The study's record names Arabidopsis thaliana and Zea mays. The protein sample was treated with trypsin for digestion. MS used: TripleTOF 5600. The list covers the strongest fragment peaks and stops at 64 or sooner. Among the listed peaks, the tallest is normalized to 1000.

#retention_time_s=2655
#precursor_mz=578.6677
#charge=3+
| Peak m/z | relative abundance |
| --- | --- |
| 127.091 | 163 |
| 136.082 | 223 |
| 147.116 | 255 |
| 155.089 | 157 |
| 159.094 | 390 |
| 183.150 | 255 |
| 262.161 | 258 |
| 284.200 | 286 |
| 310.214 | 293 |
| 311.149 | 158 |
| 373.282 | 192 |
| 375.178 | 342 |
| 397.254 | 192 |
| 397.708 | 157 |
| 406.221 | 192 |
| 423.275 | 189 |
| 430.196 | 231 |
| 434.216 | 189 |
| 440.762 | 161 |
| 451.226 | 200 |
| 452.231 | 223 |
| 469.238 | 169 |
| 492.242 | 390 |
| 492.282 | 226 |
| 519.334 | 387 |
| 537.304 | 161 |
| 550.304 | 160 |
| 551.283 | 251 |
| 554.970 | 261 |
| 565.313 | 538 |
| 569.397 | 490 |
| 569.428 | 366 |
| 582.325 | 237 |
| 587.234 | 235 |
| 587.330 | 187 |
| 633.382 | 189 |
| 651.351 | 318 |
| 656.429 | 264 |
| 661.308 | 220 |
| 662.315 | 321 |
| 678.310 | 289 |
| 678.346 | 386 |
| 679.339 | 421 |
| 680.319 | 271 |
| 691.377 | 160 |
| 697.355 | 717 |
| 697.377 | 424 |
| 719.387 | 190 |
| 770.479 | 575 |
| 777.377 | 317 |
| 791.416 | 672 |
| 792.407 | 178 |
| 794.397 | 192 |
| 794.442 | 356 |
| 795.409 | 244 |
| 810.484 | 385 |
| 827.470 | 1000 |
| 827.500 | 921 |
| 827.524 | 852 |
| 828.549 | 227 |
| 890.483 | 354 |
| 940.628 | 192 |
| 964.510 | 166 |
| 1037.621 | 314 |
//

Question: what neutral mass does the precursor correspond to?
A neutral mass of 1732.981 Da follows from (m/z − 1.00728) × 3.

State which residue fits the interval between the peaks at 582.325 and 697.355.
The spacing comes out at 115.030. That corresponds to aspartate (D), residue mass 115.027.

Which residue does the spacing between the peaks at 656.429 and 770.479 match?
Peak-to-peak difference 114.050; matches asparagine (N), residue mass 114.043.

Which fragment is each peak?
y1: 147.116
y3: 373.282
y5: 569.397
y6: 656.429
y7: 770.479
y8: 827.500
y10: 1037.621
y10^2+: 519.334
y12^2+: 633.382
b5: 469.238
b6: 582.325
b7: 697.355
b8: 794.397
b10: 964.510
y8-NH3: 810.484
b5-H2O: 451.226
b5-NH3: 452.231
b6-NH3: 565.313
b7-H2O: 679.339
b7-NH3: 680.319
b8-NH3: 777.377
b9-NH3: 890.483
a2: 127.091
internal PVI: 310.214
internal SNID: 430.196

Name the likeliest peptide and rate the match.
GPISNIDPIGNSPVIIK
Match confidence: 99%
Other contenders: none

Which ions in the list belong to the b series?
b5, b6, b7, b8 and b10.

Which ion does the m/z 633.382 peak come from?
For m/z 633.382, the assignment is y12^2+: the last 12 residues (IDPIGNSPVIIK), charge 2+.

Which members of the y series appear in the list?
y1, y3, y5, y6, y7, y8, y10 and y12.